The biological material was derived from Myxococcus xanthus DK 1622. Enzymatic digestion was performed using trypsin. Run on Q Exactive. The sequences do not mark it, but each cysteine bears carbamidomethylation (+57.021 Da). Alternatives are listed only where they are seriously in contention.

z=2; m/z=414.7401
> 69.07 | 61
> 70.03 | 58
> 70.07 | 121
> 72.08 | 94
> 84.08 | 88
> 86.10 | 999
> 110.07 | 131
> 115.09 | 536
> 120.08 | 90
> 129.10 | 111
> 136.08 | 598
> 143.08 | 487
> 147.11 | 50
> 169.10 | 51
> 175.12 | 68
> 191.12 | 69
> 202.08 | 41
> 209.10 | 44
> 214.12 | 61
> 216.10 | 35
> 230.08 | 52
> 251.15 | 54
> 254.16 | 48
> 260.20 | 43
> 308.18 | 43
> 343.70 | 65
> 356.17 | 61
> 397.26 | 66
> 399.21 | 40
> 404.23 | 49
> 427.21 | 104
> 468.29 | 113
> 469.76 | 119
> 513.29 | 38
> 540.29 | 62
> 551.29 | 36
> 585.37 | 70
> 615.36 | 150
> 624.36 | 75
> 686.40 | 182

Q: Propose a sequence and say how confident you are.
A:
1. AAAFAHLK - 99%

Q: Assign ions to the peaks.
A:
* 147.11 = y1
* 260.20 = y2
* 397.26 = y3
* 468.29 = y4
* 615.36 = y5
* 308.18 = y5(2+)
* 686.40 = y6
* 343.70 = y6(2+)
* 143.08 = b2
* 214.12 = b3
* 129.10 = y1-18
* 115.09 = a2
* 209.10 = int. AH
* 251.15 = int. HL
* 356.17 = int. FAH
* 84.08 = Imm-K-17
* 86.10 = Imm-L/I
* 110.07 = Imm-H
* 120.08 = Imm-F

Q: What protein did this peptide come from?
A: WGR domain protein (MXAN_2892, Q1D8C0), residues 401 to 408.

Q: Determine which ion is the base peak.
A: m/z 86.10 corresponds to Imm-L/I, i.e. the immonium ion of leucine or isoleucine.

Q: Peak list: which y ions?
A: y1, y2, y3, y4, y5 and y6.